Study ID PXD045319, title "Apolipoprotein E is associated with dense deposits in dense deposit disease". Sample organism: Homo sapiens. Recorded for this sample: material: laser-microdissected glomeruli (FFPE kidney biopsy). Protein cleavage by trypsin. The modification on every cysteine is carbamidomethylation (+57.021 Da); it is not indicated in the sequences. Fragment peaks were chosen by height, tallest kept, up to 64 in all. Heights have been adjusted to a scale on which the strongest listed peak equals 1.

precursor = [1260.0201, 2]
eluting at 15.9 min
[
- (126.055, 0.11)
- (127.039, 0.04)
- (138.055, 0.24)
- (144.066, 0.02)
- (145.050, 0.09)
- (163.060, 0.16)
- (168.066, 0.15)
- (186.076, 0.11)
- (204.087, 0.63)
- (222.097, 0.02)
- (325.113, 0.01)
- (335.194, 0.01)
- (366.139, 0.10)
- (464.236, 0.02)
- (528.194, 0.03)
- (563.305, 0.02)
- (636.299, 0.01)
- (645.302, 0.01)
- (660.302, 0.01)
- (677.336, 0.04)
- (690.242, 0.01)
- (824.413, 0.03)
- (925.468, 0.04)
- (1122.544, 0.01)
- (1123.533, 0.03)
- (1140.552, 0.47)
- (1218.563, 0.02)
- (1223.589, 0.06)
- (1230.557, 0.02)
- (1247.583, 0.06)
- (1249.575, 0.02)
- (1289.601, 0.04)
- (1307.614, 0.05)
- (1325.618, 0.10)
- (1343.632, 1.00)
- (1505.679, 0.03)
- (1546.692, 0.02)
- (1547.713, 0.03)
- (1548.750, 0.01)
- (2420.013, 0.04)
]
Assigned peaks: 1343.632 is Y1 | 204.087 is oxonium HexNAc | 1140.552 is Y0 | 138.055 is oxonium HexNAc fragment | 168.066 is oxonium HexNAc-2H2O | 186.076 is oxonium HexNAc-H2O | 366.139 is oxonium HexHexNAc | 925.468 is y8 | 677.336 is b6 | 824.413 is y7 | 528.194 is oxonium Hex2HexNAc | 464.236 is y4 | 144.066 is oxonium HexNAc fragment | 563.305 is y5 | 660.302 is b6-NH3 | 335.194 is y3
Interpretation: N[Glycan:HexNAc2Hex6]TTFNVESTK
How sure: 90%
Modified residues: an N-glycan of composition HexNAc2Hex6 on N1
Error: +1.6 ppm
Explained intensity: 74%
Bonds covered: 5 of 9
Protein: Integrin alpha-1 (ITGA1, P56199)
Protein positions: 418-427
Taxon: Homo sapiens